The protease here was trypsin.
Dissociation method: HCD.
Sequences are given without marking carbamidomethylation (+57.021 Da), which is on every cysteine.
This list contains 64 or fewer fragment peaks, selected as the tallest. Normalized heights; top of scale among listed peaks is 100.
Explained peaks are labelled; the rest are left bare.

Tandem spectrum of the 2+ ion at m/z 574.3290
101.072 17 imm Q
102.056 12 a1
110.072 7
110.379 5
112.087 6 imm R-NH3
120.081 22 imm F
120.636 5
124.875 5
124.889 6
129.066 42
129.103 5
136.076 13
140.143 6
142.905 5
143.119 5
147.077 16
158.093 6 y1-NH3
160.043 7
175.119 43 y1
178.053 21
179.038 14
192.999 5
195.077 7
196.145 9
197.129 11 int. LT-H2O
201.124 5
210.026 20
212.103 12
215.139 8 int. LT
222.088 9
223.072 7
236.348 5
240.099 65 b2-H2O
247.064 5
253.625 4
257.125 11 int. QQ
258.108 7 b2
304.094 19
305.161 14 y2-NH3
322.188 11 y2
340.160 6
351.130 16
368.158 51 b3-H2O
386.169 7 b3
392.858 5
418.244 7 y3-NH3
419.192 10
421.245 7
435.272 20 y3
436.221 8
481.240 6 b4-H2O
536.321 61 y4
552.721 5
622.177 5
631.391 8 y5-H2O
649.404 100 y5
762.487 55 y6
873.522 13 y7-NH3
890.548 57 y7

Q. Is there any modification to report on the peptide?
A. No, none to report.

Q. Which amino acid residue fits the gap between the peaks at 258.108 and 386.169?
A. The separation is 128.061, consistent with glutamine (Q) at residue mass 128.059.

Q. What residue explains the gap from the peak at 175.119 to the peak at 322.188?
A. gap=147.069; residue=phenylalanine (F); residue mass=147.068

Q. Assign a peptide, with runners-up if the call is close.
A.
1. EQQILTLFR (secure)

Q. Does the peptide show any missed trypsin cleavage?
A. No.

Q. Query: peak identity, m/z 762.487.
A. m/z 762.487 represents y6, namely the last 6 residues (ILTLFR), charge 1+.

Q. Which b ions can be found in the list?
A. b2 and b3.